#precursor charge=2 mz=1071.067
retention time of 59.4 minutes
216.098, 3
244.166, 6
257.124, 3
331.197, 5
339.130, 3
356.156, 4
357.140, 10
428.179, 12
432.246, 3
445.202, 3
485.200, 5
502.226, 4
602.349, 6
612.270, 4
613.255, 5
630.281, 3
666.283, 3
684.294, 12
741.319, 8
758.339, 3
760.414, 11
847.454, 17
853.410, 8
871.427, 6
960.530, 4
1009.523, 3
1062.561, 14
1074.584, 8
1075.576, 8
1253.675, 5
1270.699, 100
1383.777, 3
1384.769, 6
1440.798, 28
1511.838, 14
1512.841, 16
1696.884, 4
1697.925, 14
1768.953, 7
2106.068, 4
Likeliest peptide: QSSAAGQAGLPVNLSGTGLTSPK [99%]
Modified residues: none | Share of listed intensity explained: 87% | Backbone bonds with an ion: 15 of 22 | From protein: TATA-binding protein interacting (TIP20) domain-containing protein (SMACR_07972, A0A8S8ZMD9) | Residues: 484-506 | Taxon: Sordaria macrospora | Measured neutral mass: 2140.119 Da | Order not shown by the fragments: Q1-S2, S3-A5, P11-V12, G16-T17, G18-L19, P22-K23
Labelled peaks: y2 at 244.166, y3 at 331.197, y4 at 432.246, y6 at 602.349, y8 at 760.414, y9 at 847.454, y10 at 960.530, y11 at 1074.584, y13 at 1270.699, y14 at 1383.777, y15 at 1440.798, y16 at 1511.838, b2 at 216.098, b5 at 445.202, b6 at 502.226, b7 at 630.281, b9 at 758.339, b10 at 871.427, y13-NH3 at 1253.675, b4-H2O at 356.156, b4-NH3 at 357.140, b5-NH3 at 428.179, b6-NH3 at 485.200, b7-H2O at 612.270, b7-NH3 at 613.255, b8-NH3 at 684.294, b9-NH3 at 741.319, b10-H2O at 853.410, precursor-NH3^2 at 1062.561, AGQ internal at 257.124, y16 M+1 at 1512.841

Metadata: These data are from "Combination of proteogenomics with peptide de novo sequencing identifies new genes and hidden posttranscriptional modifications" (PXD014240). The sample was obtained from Sordaria macrospora. Experimental condition: strain: R19027 (wild type); genotype: wild type; genome: PRJNA391581; material: mycelium; time: 7 days; medium: BMM liquid medium; method: trypsin digestion, pH 8. Peptides were produced with trypsin as the protease.